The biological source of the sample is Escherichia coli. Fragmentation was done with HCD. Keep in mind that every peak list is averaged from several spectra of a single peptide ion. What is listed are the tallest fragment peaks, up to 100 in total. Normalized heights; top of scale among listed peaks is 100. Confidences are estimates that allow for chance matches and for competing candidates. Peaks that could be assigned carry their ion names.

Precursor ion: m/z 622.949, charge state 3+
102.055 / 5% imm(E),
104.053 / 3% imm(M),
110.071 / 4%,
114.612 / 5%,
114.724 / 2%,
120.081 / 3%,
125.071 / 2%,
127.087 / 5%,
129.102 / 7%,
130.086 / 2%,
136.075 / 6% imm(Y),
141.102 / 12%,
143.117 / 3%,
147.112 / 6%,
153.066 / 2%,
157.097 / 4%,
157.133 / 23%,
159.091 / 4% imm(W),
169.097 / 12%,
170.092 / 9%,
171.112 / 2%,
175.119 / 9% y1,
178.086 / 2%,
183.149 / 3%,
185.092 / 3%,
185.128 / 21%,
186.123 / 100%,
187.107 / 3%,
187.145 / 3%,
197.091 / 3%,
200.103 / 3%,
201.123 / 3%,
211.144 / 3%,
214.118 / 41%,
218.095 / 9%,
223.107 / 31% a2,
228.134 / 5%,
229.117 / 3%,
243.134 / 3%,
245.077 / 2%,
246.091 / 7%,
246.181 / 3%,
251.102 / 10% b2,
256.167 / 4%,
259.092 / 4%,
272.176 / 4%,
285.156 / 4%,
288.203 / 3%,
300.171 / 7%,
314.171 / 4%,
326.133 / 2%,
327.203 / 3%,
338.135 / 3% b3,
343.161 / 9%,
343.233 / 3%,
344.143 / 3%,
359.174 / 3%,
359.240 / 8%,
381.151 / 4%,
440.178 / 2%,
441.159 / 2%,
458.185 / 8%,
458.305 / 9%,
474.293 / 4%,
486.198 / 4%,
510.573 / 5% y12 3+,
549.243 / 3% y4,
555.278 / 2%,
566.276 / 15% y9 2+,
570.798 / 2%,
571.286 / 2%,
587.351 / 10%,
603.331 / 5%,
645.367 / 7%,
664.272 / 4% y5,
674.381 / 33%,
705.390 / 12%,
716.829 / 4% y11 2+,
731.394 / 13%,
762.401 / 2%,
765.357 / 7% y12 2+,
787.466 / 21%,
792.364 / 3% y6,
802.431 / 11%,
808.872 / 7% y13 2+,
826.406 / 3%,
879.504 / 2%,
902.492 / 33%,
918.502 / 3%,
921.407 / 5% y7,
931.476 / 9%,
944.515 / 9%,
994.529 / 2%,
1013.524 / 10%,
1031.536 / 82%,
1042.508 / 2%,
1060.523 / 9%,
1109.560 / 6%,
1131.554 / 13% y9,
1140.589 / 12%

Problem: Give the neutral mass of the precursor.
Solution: The value is 1865.825 Da, the product of (m/z − 1.00728) and 3.

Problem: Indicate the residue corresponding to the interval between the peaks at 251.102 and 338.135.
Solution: Gap: 87.033 | Match: serine (S) | Residue mass: 87.032

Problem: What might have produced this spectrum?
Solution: SYSPWDPIEKDEMNR
Probability: 99%
Other candidates: none found